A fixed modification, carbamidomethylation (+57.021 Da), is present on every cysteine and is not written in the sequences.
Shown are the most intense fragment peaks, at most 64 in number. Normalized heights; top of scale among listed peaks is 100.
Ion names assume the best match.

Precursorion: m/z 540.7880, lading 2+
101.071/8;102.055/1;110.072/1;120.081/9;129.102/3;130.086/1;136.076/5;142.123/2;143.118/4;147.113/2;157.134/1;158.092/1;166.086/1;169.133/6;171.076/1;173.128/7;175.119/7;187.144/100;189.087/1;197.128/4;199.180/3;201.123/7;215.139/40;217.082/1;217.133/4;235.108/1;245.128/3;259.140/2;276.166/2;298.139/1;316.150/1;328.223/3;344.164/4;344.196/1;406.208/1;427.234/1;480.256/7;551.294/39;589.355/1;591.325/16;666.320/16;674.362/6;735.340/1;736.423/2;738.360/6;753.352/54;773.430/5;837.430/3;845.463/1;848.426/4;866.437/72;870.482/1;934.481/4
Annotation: 120.081 = Imm-F | 158.092 = y1-NH3 | 173.128 = internal-LS-CO | 175.119 = y1 | 187.144 = a2 | 197.128 = b2-H2O | 201.123 = internal-LS | 215.139 = b2 | 259.140 = y2-NH3 | 276.166 = y2 | 298.139 = internal-LSD-H2O | 316.150 = internal-LSD | 328.223 = b3 | 406.208 = y3-NH3 | 480.256 = y4 | 551.294 = y5 | 666.320 = y6 | 735.340 = y7-H2O | 753.352 = y7 | 848.426 = y8-H2O | 866.437 = y8
Sequence: TLLSDAGFTR
Certainty: confident
Lower-ranked matches: none found
Modified residues: none
Monoisotopic mass: 1079.5611 Da
Precursor mass error: +0.3 ppm
Backbone bonds with an ion: 7 of 9
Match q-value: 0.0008
Neutral mass: 1079.561 Da

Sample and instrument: The analysed material came from Nicotiana benthamiana. Sample conditions: material: leaf; extract: streptavidin-enriched biotinylated proteins; treatment: biotin labelling; method: Q Exactive HF, top7; pooled peak list. Digested with trypsin. Fragment m/z values are singly charged equivalents where a charge could be assigned, and as recorded otherwise.